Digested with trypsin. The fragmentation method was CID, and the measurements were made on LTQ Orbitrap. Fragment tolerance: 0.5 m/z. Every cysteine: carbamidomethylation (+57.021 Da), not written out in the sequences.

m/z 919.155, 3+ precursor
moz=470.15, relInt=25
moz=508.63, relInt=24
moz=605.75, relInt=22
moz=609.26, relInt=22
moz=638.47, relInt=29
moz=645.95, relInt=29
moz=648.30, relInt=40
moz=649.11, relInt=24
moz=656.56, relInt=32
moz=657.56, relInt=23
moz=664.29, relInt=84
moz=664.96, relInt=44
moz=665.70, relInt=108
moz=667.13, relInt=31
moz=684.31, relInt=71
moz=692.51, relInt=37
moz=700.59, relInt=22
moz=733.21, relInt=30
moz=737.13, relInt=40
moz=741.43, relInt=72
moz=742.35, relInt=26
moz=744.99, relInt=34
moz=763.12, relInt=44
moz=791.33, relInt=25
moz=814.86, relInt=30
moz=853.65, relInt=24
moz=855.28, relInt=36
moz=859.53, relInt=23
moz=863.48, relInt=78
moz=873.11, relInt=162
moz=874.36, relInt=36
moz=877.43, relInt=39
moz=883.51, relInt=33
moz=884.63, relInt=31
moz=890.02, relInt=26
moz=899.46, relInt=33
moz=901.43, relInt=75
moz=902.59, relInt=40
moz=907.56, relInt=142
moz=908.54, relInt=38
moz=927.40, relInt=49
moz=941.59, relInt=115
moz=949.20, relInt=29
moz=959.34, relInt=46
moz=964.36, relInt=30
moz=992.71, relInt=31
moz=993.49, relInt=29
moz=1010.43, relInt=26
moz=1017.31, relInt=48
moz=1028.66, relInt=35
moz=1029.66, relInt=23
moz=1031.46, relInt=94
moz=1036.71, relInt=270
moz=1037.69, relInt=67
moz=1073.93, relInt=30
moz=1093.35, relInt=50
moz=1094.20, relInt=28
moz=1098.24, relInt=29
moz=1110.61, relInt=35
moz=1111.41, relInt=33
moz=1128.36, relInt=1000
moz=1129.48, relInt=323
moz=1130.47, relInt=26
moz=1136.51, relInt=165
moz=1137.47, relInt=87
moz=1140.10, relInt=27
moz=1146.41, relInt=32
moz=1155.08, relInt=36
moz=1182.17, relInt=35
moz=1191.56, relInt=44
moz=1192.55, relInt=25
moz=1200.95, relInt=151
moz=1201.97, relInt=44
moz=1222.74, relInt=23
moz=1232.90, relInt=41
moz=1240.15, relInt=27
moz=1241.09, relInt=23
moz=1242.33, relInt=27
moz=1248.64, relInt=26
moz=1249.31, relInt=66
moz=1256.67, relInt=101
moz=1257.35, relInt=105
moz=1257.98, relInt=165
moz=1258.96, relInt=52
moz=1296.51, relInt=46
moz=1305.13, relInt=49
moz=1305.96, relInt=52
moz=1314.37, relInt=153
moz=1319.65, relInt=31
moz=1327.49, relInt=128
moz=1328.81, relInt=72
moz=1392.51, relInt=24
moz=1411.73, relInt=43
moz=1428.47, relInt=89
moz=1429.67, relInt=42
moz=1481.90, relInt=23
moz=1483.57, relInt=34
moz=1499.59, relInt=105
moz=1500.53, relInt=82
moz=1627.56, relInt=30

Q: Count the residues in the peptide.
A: Number of residues: 27.

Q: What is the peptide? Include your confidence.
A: KLNQSISSTAGNQVAKPSAPQSNATQK
Match confidence: 99%

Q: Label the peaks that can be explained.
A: 648.30 is y6, 664.29 is y13^2+, 665.70 is b13^2+, 684.31 is b6, 873.11 is y8, 959.34 is b9, 1031.46 is y10, 1036.71 is y21^2+, 1128.36 is y11, 1129.48 is y11 iso1, 1136.51 is y23^2+, 1200.95 is y24^2+, 1256.67 is y12, 1257.98 is y25^2+, 1314.37 is y26^2+, 1327.49 is y13, 1428.47 is b14, 1429.67 is b14 iso1, 1499.59 is b15, 1500.53 is b15 iso1, 1627.56 is b16

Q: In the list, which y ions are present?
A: y6, y8, y10, y11, y12, y13, y21, y23, y24, y25 and y26.

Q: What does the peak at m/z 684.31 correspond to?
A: m/z 684.31 is identified as b6, representing the first 6 residues (KLNQSI), charge 1+.

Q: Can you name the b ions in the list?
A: b6, b9, b13, b14, b15 and b16.

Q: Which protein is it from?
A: Translation initiation factor IF-2 (infB, A0A2T5IKA0), residues 45 to 71.